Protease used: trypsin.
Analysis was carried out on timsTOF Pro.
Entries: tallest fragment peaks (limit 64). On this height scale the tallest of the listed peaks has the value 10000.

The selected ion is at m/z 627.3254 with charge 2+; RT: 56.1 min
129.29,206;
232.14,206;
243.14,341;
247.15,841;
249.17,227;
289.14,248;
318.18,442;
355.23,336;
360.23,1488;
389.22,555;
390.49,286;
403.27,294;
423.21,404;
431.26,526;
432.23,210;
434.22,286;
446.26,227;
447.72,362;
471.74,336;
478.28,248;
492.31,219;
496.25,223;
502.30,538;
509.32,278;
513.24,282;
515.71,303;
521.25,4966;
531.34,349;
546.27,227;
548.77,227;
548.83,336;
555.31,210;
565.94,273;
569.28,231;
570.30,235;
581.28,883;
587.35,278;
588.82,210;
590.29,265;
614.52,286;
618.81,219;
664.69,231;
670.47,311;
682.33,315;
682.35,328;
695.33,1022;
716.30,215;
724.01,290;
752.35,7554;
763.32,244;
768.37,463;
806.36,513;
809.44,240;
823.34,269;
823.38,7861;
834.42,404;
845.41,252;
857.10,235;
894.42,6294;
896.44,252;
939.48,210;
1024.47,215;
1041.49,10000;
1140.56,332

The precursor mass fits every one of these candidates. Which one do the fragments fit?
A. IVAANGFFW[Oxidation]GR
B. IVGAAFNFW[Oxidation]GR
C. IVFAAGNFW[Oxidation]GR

IVFAAGNFW[Oxidation]GR, choice C. Matching b and y ions: 7 for A, 7 for B and 14 for C.

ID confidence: 0.90
Fragment annotation:
mz,ion
1041.49,y(9)
823.38,y(7)
752.35,y(6)
894.42,y(8)
521.25,y(9)^2
360.23,b(3)
695.33,y(5)
581.28,y(4)
389.22,int(VFAA)
502.30,b(5)
431.26,b(4)
806.36,y(7)-NH3
318.18,int(VFA)
447.72,y(8)^2
1140.56,y(10)
403.27,a(4)
434.22,y(3)
618.81,prec-NH3^2
1024.47,y(9)-NH3
232.14,y(2)